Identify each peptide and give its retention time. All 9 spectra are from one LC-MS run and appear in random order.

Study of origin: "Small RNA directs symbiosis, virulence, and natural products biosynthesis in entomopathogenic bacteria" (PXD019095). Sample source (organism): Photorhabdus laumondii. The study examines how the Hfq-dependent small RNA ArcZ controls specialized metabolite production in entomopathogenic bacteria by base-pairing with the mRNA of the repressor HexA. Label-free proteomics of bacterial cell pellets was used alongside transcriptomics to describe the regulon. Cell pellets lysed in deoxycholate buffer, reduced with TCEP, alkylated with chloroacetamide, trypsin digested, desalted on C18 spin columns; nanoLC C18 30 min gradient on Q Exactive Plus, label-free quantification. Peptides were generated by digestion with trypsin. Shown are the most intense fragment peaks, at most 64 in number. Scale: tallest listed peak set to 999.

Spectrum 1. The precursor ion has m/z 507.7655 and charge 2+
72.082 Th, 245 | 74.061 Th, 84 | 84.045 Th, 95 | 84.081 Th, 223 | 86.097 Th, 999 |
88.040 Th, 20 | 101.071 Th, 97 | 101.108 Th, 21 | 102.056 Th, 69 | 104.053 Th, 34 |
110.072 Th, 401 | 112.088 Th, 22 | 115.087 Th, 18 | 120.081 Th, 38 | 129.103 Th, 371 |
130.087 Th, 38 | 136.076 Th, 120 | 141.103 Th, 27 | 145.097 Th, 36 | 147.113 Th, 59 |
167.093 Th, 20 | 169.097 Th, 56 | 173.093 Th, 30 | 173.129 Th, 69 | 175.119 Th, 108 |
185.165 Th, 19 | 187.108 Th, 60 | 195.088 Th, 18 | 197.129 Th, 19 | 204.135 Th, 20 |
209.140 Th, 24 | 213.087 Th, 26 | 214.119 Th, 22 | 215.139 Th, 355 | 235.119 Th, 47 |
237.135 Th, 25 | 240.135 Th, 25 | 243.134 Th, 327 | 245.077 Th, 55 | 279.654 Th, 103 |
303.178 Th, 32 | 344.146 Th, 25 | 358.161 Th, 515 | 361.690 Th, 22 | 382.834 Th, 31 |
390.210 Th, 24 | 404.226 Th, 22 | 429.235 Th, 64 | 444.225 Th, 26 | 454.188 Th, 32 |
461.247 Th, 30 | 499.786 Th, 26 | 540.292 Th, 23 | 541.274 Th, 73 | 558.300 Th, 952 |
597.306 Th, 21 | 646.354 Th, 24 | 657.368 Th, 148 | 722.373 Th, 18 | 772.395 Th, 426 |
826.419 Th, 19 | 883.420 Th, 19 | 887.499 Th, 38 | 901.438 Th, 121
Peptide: IEDVPASQR
Confidence: 99%
Peaks accounted for:
175.119 y(1)
303.178 y(2)
390.210 y(3)
461.247 y(4)
558.300 y(5)
279.654 y(5)++
657.368 y(6)
772.395 y(7)
901.438 y(8)
243.134 b(2)
358.161 b(3)
444.225 y(4)-NH3
540.292 y(5)-H2O
541.274 y(5)-NH3
883.420 y(8)-H2O
215.139 a(2)
141.103 int PA-CO
169.097 int PA
197.129 int VP
245.077 int ED
344.146 int EDV
72.082 imm V
84.045 imm E-H2O
86.097 imm L/I
88.040 imm D
101.071 imm Q
102.056 imm E
112.088 imm R-NH3
Retention time: 14.9 min

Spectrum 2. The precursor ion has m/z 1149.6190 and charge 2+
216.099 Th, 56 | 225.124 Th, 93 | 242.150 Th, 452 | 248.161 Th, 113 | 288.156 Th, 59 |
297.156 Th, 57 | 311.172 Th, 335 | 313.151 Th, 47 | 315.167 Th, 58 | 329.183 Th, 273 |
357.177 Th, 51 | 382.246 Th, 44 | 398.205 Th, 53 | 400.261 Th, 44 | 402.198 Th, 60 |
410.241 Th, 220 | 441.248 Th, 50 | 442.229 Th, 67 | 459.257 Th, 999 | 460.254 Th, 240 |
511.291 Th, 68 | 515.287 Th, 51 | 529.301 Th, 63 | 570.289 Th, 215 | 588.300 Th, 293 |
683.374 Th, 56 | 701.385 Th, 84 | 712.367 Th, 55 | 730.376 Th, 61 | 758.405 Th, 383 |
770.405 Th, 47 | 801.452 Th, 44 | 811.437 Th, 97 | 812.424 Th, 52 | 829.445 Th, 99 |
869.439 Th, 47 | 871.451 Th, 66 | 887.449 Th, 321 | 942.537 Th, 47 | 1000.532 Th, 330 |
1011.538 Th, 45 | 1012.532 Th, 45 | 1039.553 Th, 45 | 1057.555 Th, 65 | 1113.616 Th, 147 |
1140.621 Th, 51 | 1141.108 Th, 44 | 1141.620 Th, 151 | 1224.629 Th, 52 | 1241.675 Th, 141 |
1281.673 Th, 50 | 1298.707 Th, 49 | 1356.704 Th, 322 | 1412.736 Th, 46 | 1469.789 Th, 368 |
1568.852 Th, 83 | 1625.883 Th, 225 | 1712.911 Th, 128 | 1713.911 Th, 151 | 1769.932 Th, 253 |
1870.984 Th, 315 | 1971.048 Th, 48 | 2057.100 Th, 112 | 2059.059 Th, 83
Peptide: IQSVTGSGVIDQIIEGLEPNTK
Confidence: 99%
Peaks accounted for:
248.161 y(2)
459.257 y(4)
588.300 y(5)
701.385 y(6)
758.405 y(7)
887.449 y(8)
1000.532 y(9)
1113.616 y(10)
1241.675 y(11)
1356.704 y(12)
1469.789 y(13)
1568.852 y(14)
1625.883 y(15)
1712.911 y(16)
1769.932 y(17)
1870.984 y(18)
242.150 b(2)
329.183 b(3)
529.301 b(5)
730.376 b(8)
829.445 b(9)
1057.555 b(11)
1298.707 b(13)
441.248 y(4)-H2O
442.229 y(4)-NH3
570.289 y(5)-H2O
683.374 y(6)-H2O
869.439 y(8)-H2O
225.124 b(2)-NH3
311.172 b(3)-H2O
410.241 b(4)-H2O
511.291 b(5)-H2O
712.367 b(8)-H2O
811.437 b(9)-H2O
812.424 b(9)-NH3
1039.553 b(11)-H2O
1281.673 b(13)-NH3
801.452 a(9)
1141.108 p-NH3++
216.099 int QS
288.156 int SVT
297.156 int QSV-H2O
313.151 int PNT
315.167 int QSV
357.177 int IDQ
460.254 y(4) M+1
1713.911 y(16) M+1
Retention time: 74.9 min

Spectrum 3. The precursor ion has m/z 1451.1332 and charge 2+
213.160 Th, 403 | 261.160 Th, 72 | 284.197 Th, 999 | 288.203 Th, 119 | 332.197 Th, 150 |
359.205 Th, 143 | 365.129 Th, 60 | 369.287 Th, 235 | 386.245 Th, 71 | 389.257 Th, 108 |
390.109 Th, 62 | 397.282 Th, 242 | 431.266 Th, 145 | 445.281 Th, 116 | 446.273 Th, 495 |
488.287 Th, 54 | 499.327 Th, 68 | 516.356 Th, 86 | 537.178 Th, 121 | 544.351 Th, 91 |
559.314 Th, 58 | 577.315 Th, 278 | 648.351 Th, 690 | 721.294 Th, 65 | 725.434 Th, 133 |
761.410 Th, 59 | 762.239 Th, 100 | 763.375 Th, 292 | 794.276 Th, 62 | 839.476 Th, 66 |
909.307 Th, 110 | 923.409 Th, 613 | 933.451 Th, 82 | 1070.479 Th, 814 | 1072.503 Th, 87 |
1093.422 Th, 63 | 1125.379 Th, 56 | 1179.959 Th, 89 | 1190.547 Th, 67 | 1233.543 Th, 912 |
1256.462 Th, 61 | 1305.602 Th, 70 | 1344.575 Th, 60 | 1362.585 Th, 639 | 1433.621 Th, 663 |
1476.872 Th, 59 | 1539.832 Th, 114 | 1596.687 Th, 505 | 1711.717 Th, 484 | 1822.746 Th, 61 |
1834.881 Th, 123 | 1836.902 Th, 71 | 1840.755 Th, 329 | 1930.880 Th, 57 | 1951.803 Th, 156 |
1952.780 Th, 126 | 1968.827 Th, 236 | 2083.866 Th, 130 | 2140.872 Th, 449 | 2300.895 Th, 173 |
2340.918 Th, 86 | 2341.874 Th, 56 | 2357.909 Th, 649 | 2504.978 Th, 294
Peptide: LVALFGC(+57.02)GDQEDYAEYFC(+57.02)DAMGTIR
Confidence: 99%
Peaks accounted for:
288.203 y(2)
446.273 y(4)
577.315 y(5)
648.351 y(6)
763.375 y(7)
923.409 y(8)
1070.479 y(9)
1233.543 y(10)
1362.585 y(11)
1433.621 y(12)
1596.687 y(13)
1711.717 y(14)
1840.755 y(15)
1968.827 y(16)
2140.872 y(18)
2300.895 y(19)
2357.909 y(20)
2504.978 y(21)
213.160 b(2)
284.197 b(3)
397.282 b(4)
544.351 b(5)
761.410 b(7)
933.451 b(9)
1190.547 b(11)
1344.575 y(11)-H2O
1822.746 y(15)-H2O
1951.803 y(16)-NH3
369.287 a(4)
516.356 a(5)
261.160 int LF
332.197 int ALF
365.129 int FGC(+57.02)
390.109 int GC(+57.02)GD
431.266 int VALF
1952.780 y(16)-NH3 M+1
Retention time: 74.9 min

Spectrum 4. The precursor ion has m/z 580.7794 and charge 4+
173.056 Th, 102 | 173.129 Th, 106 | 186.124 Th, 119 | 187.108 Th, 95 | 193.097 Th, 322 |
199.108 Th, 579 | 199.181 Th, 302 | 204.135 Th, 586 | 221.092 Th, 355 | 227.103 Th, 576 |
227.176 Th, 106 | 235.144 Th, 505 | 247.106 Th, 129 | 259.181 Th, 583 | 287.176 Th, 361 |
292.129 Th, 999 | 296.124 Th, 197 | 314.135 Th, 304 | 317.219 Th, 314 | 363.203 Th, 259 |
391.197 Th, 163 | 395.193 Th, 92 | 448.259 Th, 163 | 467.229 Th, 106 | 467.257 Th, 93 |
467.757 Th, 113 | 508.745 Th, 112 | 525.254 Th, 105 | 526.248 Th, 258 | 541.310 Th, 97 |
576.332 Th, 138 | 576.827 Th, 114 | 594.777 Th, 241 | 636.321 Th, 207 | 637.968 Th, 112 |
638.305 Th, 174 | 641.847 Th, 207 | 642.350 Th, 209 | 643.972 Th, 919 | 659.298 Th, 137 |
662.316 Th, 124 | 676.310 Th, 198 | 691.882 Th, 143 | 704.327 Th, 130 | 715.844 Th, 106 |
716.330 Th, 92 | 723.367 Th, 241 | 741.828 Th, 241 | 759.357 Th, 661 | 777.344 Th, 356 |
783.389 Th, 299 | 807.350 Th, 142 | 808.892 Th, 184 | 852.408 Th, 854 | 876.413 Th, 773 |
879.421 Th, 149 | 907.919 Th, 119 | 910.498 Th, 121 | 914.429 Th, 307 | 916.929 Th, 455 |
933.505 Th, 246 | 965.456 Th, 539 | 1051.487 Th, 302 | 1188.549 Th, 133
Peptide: AGYVPESVSLEHHMFGMMLGK
Confidence: 99%
Peaks accounted for:
204.135 y(2)
317.219 y(3)
448.259 y(4)
636.321 y(6)
783.389 y(7)
914.429 y(8)
1051.487 y(9)
526.248 y(9)++
1188.549 y(10)
594.777 y(10)++
659.298 y(11)++
715.844 y(12)++
759.357 y(13)++
808.892 y(14)++
852.408 y(15)++
916.929 y(16)++
965.456 y(17)++
643.972 y(17)+++
292.129 b(3)
391.197 b(4)
704.327 b(7)
186.124 y(2)-H2O
187.108 y(2)-NH3
907.919 y(16)-H2O++
363.203 a(4)
193.097 int GY-CO
199.108 int PE-CO
221.092 int GY
227.103 int PE
296.124 int PES-H2O
314.135 int PES
467.229 int SLEH
Retention time: 57.0 min

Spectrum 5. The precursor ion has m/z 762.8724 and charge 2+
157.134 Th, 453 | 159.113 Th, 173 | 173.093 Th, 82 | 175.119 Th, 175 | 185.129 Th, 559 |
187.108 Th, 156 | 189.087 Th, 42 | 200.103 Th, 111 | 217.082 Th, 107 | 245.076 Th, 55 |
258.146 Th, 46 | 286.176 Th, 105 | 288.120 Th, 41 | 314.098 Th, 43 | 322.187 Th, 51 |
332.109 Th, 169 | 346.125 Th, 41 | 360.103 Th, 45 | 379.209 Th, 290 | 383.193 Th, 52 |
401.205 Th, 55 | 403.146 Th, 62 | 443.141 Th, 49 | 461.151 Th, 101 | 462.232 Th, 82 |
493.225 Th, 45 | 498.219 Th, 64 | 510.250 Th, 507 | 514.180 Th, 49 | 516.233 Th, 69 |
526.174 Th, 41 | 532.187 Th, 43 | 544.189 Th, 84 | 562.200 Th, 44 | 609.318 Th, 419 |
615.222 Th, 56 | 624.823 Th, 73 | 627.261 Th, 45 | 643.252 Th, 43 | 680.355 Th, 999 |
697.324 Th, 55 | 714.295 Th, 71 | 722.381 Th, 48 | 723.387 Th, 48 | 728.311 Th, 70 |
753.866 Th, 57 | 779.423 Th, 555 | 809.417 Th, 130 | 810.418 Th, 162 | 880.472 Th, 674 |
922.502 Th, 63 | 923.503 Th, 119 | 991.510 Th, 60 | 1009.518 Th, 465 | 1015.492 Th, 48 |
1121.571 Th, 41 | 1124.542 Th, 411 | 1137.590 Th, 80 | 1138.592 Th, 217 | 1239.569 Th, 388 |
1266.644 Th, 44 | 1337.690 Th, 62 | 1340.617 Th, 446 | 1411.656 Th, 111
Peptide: LATDDETVAVMGFR
Confidence: 99%
Peaks accounted for:
175.119 y(1)
322.187 y(2)
379.209 y(3)
510.250 y(4)
609.318 y(5)
680.355 y(6)
779.423 y(7)
880.472 y(8)
1009.518 y(9)
1124.542 y(10)
1239.569 y(11)
1340.617 y(12)
1411.656 y(13)
185.129 b(2)
286.176 b(3)
401.205 b(4)
516.233 b(5)
1015.492 b(10)
493.225 y(4)-NH3
991.510 y(9)-H2O
697.324 y(13)-H2O++
383.193 b(4)-H2O
498.219 b(5)-H2O
627.261 b(6)-H2O
728.311 b(7)-H2O
157.134 a(2)
753.866 p-H2O++
173.093 int AT
189.087 int TD-CO
217.082 int TD
245.076 int DE
288.120 int ATD
314.098 int TDD-H2O
332.109 int TDD
346.125 int DET
360.103 int DDE
403.146 int ATDD
461.151 int TDDE
Retention time: 47.0 min

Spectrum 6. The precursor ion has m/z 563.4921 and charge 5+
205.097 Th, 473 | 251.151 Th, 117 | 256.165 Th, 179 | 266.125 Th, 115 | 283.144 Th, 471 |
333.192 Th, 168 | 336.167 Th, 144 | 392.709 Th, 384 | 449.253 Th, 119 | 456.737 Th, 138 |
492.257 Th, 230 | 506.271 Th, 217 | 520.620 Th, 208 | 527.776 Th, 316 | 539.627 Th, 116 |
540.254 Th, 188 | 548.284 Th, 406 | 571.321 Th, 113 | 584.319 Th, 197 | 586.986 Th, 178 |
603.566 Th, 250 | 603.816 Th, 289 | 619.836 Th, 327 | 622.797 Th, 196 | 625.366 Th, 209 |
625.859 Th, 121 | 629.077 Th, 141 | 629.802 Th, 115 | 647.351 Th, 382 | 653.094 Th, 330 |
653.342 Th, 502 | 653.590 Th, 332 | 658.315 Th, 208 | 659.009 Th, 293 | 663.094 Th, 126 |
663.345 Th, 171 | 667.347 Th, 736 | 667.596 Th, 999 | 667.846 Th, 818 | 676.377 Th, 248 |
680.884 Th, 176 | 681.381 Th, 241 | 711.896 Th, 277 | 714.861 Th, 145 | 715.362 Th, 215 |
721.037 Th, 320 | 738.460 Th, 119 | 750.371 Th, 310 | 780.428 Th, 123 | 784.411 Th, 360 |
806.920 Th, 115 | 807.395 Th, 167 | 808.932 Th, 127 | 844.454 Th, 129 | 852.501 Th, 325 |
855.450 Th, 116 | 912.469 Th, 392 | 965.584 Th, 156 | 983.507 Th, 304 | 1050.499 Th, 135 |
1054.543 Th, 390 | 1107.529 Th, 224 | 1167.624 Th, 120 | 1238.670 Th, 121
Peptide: FGPTHIWDTAAGHAIAIAAGAHVTNWK
Confidence: 99%
Peaks accounted for:
333.192 y(2)
548.284 y(4)
647.351 y(5)
784.411 y(6)
392.709 y(6)++
855.450 y(7)
912.469 y(8)
456.737 y(8)++
983.507 y(9)
492.257 y(9)++
1054.543 y(10)
527.776 y(10)++
1167.624 y(11)
584.319 y(11)++
1238.670 y(12)
619.836 y(12)++
676.377 y(13)++
711.896 y(14)++
780.428 y(15)++
520.620 y(15)+++
808.932 y(16)++
539.627 y(16)+++
844.454 y(17)++
586.986 y(18)+++
659.009 y(20)+++
721.037 y(21)+++
205.097 b(2)
540.254 b(5)
653.342 b(6)
251.151 int HI
256.165 int AIA
266.125 int AGH
336.167 int PTH
449.253 int PTHI
Retention time: 60.2 min

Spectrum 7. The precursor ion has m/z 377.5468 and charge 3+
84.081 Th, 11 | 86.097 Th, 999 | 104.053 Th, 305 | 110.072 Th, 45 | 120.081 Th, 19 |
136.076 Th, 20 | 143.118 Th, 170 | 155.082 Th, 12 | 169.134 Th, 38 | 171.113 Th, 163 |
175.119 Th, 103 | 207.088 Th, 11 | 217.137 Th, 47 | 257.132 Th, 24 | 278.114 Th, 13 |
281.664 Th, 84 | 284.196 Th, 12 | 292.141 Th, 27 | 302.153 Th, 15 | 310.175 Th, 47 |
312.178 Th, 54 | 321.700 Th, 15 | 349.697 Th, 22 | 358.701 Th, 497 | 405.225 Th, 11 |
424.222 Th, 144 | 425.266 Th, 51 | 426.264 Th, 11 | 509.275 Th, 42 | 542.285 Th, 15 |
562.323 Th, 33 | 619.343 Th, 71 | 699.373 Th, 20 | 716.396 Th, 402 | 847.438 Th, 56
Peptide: IGIMPGHIHR
Confidence: 99%
Peaks accounted for:
175.119 y(1)
312.178 y(2)
425.266 y(3)
562.323 y(4)
281.664 y(4)++
619.343 y(5)
310.175 y(5)++
716.396 y(6)
358.701 y(6)++
847.438 y(7)
424.222 y(7)++
509.275 y(9)++
171.113 b(2)
284.196 b(3)
699.373 y(6)-NH3
143.118 a(2)
155.082 int PG
292.141 int PGH
302.153 int GIM
405.225 int PGHI
542.285 int PGHIH
86.097 imm L/I
104.053 imm M
110.072 imm H
426.264 y(3) M+1
Retention time: 21.3 min

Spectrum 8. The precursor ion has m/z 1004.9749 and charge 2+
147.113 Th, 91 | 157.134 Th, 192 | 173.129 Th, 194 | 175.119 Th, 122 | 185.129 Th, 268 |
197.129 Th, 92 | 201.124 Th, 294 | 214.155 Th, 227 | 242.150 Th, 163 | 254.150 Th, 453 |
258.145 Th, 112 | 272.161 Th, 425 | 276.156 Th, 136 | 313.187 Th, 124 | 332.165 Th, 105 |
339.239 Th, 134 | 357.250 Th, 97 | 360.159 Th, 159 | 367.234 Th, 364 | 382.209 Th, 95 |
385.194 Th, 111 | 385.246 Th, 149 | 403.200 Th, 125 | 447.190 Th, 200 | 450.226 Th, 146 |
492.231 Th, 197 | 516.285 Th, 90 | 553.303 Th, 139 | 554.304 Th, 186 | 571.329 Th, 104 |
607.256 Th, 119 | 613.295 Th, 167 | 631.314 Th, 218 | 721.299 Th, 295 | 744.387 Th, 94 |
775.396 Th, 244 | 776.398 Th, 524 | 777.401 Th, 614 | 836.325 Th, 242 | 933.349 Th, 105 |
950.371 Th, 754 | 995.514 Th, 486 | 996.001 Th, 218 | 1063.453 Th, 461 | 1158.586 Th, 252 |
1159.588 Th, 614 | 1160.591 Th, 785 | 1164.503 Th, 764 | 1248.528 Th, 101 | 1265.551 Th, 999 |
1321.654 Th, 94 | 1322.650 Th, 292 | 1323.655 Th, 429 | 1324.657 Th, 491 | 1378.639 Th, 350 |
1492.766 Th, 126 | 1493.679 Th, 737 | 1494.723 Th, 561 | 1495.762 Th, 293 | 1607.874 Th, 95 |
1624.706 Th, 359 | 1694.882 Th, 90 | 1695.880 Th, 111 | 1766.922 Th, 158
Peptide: ALSLMDLTTLNDNDTDEK
Confidence: 99%
Peaks accounted for:
147.113 y(1)
276.156 y(2)
492.231 y(4)
607.256 y(5)
721.299 y(6)
836.325 y(7)
950.371 y(8)
1063.453 y(9)
1164.503 y(10)
1265.551 y(11)
1378.639 y(12)
1624.706 y(14)
185.129 b(2)
272.161 b(3)
385.246 b(4)
516.285 b(5)
631.314 b(6)
258.145 y(2)-H2O
933.349 y(8)-NH3
1248.528 y(11)-NH3
254.150 b(3)-H2O
367.234 b(4)-H2O
613.295 b(6)-H2O
157.134 a(2)
357.250 a(4)
173.129 int LS-CO
201.124 int LS
332.165 int SLM
360.159 int LMD
447.190 int SLMD
Retention time: 60.5 min

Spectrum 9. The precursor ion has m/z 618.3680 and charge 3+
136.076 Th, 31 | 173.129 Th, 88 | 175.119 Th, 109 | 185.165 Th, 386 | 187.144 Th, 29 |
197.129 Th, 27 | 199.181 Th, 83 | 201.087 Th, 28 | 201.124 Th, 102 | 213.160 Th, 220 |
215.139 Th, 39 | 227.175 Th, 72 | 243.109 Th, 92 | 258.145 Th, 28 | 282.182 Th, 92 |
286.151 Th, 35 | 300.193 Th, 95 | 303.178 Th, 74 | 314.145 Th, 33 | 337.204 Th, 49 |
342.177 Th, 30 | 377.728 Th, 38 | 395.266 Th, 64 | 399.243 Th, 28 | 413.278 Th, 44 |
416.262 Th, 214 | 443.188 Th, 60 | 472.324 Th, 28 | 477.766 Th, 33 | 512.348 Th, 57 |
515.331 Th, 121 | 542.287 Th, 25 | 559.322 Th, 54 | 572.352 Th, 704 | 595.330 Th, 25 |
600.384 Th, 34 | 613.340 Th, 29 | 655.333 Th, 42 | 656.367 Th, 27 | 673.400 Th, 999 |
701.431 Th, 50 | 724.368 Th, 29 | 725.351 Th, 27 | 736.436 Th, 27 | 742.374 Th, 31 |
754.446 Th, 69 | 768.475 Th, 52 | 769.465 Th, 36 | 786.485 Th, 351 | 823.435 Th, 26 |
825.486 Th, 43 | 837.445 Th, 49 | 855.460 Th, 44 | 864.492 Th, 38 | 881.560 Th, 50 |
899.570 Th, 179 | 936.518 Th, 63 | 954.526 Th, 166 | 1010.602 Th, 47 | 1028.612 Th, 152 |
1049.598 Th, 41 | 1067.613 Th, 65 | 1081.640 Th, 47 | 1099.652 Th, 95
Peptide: VLSIVNQAELLTGVLQR
Confidence: 99%
Peaks accounted for:
175.119 y(1)
303.178 y(2)
416.262 y(3)
515.331 y(4)
572.352 y(5)
673.400 y(6)
337.204 y(6)++
786.485 y(7)
899.570 y(8)
1028.612 y(9)
1099.652 y(10)
213.160 b(2)
300.193 b(3)
413.278 b(4)
512.348 b(5)
754.446 b(7)
825.486 b(8)
954.526 b(9)
1067.613 b(10)
286.151 y(2)-NH3
656.367 y(6)-NH3
768.475 y(7)-H2O
769.465 y(7)-NH3
881.560 y(8)-H2O
1010.602 y(9)-H2O
1081.640 y(10)-H2O
282.182 b(3)-H2O
395.266 b(4)-H2O
736.436 b(7)-H2O
936.518 b(9)-H2O
1049.598 b(10)-H2O
185.165 a(2)
173.129 int LS-CO
187.144 int LT-CO
197.129 int LT-H2O
199.181 int LL-CO
201.087 int AE
201.124 int LS
215.139 int LT
227.175 int LL
243.109 int NQ
258.145 int TGV
314.145 int NQA
342.177 int VNQ
443.188 int NQAE
Retention time: 74.1 min